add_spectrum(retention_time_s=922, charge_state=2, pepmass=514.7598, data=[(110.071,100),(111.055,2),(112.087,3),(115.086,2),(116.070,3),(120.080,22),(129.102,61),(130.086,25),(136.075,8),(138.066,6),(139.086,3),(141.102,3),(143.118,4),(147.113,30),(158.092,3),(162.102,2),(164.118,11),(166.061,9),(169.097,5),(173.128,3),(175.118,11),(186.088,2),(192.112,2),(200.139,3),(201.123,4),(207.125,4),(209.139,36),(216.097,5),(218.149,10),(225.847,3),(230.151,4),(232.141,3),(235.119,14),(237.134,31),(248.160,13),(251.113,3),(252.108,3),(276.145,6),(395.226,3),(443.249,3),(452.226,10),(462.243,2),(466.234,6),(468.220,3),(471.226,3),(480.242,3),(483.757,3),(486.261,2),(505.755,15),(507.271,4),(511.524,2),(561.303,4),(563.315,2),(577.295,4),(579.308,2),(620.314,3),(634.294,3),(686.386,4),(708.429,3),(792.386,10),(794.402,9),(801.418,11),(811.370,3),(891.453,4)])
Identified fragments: y1 (147.11) | y2 (218.15) | y4 (480.24) | y5 (579.31) | y7 (794.40) | y8^2 (466.23) | b2 (235.12) | b7 (811.37) | y1-18 (129.10) | y1-17 (130.09) | y2-18 (200.14) | y2-17 (201.12) | y5-18 (561.30) | a2 (207.13) | precursor-18^2 (505.76) | NT internal (216.10) | HN internal (252.11) | HNTV internal (452.23) | H immonium (110.07) | F immonium (120.08)
Potential peptides:
1. PHNTVFDAK | confident, 99%
Modifications: none
Matched intensity: 57%
Bonds covered: 6 of 8
Neutral mass: 1027.505 Da
Termini: one end was not made by the enzyme
Order taken from the database: N3-T4, F6-D7

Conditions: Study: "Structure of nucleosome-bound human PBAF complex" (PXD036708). The sample was sourced from Homo sapiens. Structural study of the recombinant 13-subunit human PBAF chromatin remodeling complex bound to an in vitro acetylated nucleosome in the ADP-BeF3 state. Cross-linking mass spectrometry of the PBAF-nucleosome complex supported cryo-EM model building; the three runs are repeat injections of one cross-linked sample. Sample conditions: strain: Expi293F; material: purified recombinant PBAF complex bound to acetylated nucleosome; treatment: DSS cross-linking with ADP-BeF3. The enzyme used for digestion was trypsin. The fragmentation method was HCD, and the measurements were made on Q Exactive.